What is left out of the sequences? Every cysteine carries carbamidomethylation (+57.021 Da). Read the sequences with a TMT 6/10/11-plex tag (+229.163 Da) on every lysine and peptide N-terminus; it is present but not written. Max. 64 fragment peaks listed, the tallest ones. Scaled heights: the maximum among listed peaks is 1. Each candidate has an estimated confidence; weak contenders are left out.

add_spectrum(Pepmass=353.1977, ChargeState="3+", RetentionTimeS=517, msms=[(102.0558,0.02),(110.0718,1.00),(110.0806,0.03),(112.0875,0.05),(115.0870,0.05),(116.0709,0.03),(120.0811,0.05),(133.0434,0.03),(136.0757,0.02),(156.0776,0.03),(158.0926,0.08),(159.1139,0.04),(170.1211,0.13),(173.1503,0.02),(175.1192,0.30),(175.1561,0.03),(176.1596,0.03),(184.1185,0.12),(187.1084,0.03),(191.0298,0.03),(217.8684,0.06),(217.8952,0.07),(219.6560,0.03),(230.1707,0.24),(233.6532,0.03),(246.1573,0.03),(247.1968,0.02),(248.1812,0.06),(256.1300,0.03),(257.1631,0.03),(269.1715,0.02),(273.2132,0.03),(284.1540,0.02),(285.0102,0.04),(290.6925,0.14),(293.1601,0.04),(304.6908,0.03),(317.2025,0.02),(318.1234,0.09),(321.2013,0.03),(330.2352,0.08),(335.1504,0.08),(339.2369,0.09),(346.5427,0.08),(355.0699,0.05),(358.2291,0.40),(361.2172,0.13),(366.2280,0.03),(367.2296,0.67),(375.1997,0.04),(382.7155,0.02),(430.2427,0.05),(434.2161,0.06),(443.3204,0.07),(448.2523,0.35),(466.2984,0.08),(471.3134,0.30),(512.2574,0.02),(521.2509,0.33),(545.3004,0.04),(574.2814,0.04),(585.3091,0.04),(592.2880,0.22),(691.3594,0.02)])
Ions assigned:
- y1 +R, 175.1192
- y2 +C, 335.1504
- y3 +V, 434.2161
- y4 +S, 521.2509
- y5 +A, 592.2880
- y6 +V, 691.3594
- b1 +H, 367.2296
- b1++, 184.1185
- b2 +V, 466.2984
- b2++, 233.6532
- b3++ +A, 269.1715
- y1-NH3, 158.0926
- y2-NH3, 318.1234
- y5-H2O, 574.2814
- a1, 339.2369
- int(SV-CO), 159.1139
- int(SV), 187.1084
- H immonium, 110.0718
- R-NH3 immonium, 112.0875
- C(cam) immonium, 133.0434
- intact tag, 230.1707
Peptide: HVASVCR (near certain)
Mods: only the fixed ones | Error: +1.1 ppm | Explained intensity: 56% | Backbone bonds with an ion: 6 of 6

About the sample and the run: In terms of species, the sample is from Rattus norvegicus. The sample: material: adenohypophysis; multiplexed conditions: negative control and GnRH (gonadorelin) treated. Cleavage enzyme: trypsin. Measured on Q Exactive HF (HCD).